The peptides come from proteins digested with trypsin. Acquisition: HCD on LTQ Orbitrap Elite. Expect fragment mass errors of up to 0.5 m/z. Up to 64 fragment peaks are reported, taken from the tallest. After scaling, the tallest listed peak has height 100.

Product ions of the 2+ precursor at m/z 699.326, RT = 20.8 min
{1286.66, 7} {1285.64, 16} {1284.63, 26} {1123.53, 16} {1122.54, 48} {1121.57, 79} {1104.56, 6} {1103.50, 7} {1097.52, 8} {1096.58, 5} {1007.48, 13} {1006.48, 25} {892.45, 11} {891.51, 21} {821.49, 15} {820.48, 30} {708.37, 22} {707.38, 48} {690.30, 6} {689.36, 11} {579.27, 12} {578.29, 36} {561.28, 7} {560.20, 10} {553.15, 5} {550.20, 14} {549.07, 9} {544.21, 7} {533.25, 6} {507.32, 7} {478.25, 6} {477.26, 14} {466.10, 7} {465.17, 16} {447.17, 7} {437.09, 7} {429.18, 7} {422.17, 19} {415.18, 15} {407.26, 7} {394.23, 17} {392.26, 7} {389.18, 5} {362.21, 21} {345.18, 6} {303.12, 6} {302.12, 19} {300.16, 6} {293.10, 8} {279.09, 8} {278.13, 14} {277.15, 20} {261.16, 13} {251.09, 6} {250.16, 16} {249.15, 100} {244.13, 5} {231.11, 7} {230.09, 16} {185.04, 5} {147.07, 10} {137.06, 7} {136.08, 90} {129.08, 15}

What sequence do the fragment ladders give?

The precursor appears at m/z 699.326 with charge 2+; its neutral mass is 1396.637 Da.

Here is the y series, read from the C-terminus and starting from water plus a proton (19.018):
y1 147.07: +128.05 = K/Q
y2 261.16: +114.09 = N
y3 362.21: +101.05 = T
y4 477.26: +115.05 = D
y6 707.38: +230.12 = possibly D + D, or E + T, or M + V
y7 820.48: +113.10 = L/I
y8 891.51: +71.03 = A
y9 1006.48: +114.97 = D
y10 1121.57: +115.09 = D
y11 1284.63: +163.06 = Y
Subtracting the last y ion from MH+: 113.01 = L/I

b ions, from the N-terminus, starting at a proton (1.007):
b2 277.15: +276.14 = possibly E + F, or E + M(+15.99), or L/I + Y
b3 392.26: +115.11 = D
b4 507.32: +115.06 = D

Combined: LYDDAL[230.12]DTN(K/Q). These steps give only the mass of each gap. L stands for leucine or isoleucine, which have the same mass.

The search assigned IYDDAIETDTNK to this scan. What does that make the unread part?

Gap 230.12 -> ET (230.090)
Peptide mass: 1396.636 Da (calculated).

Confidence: 99%
Interpreted peaks:
147.07,y1
261.16,y2
362.21,y3
477.26,y4
707.38,y6
820.48,y7
891.51,y8
1006.48,y9
1121.57,y10
1284.63,y11
277.15,b2
392.26,b3
507.32,b4
129.08,y1-H2O
244.13,y2-NH3
689.36,y6-H2O
1103.50,y10-H2O
560.20,b5-H2O
249.15,a2
550.20,a5
578.29,y5 or b5
136.08,imm Y
708.37,y6 isotope
821.49,y7 isotope
892.45,y8 isotope
1007.48,y9 isotope
1122.54,y10 isotope
1285.64,y11 isotope